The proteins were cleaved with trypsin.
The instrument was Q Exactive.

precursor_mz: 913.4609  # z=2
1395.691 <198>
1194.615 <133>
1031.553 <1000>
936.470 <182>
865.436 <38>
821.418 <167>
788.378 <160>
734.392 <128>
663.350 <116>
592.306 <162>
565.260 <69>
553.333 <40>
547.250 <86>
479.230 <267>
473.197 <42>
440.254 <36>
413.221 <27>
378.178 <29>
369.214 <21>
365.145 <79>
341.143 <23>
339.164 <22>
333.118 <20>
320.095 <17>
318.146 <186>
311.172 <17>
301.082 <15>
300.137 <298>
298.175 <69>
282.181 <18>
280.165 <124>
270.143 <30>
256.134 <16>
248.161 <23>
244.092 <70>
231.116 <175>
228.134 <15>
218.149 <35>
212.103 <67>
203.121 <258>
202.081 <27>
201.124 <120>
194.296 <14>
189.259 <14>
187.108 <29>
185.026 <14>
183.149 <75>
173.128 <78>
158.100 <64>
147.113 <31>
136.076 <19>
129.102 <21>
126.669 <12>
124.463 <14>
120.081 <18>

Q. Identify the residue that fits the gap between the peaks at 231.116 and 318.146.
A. The spacing comes out at 87.030. That corresponds to serine (S), residue mass 87.032.

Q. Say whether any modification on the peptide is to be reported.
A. Yes, it carries carbamidomethylation on C15.

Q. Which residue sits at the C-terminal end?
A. That is lysine (K).

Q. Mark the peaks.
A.
147.11  y1 +K
218.15  y2 +A
378.18  y3 +C(cam)
479.23  y4 +T
592.31  y5 +L
663.35  y6 +A
734.39  y7 +A
821.42  y8 +S
1031.55  y10 +PL
1194.62  y11 +Y
1395.69  y13 +SN
231.12  b2 +MV
318.15  b3 +S
129.10  y1-18
201.12  y2-17
300.14  b3-18
413.22  b4-18
203.12  a2
187.11  VS internal
202.08  SN internal
280.17  PLS-18 internal
298.18  PLS internal
365.15  SNY internal
369.21  PLSA internal
553.33  PLSAAL internal
136.08  immonium Y

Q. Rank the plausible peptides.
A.
1. MVSISNYPLSAALTC(cam)AK, probability 99%

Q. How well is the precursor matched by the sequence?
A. Compared with the calculated m/z (913.4630), the error amounts to -2.3 ppm.